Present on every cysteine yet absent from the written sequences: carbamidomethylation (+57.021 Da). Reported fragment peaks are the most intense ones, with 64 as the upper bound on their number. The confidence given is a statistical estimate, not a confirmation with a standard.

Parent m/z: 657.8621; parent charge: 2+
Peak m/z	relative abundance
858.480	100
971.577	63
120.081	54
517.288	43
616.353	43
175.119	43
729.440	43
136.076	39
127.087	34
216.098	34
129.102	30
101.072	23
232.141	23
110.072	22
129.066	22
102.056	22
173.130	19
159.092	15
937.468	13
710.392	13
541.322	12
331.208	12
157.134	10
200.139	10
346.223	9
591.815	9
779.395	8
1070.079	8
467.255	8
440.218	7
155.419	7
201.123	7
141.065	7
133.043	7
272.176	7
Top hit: GASQLELVWVGR (0.99)
PTMs: none
Formula: C59H95N17O17
Calculated monoisotopic mass: 1313.7092 Da
Intensity explained: 52%
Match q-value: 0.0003
Residues whose order the peaks leave open: G1-A2, Q4-L5
Marked peaks:
y1	175.119
y2	232.141
y3	331.208
y4	517.288
y5	616.353
y6	729.440
y7	858.480
b2	129.066
b3	216.098
b5-17	440.218
a2	101.072
immonium E	102.056
immonium W	159.092

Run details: This one is from Pseudomonas aeruginosa BWHPSA046. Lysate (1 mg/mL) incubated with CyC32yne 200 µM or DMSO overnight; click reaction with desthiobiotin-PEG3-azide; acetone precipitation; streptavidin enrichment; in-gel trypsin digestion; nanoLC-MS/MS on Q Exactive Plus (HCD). Digestion was done with trypsin. Spectra were acquired on Q Exactive Plus. Peaks come from MaxQuant's processed lists, in which most multiply charged fragments are given as 1+.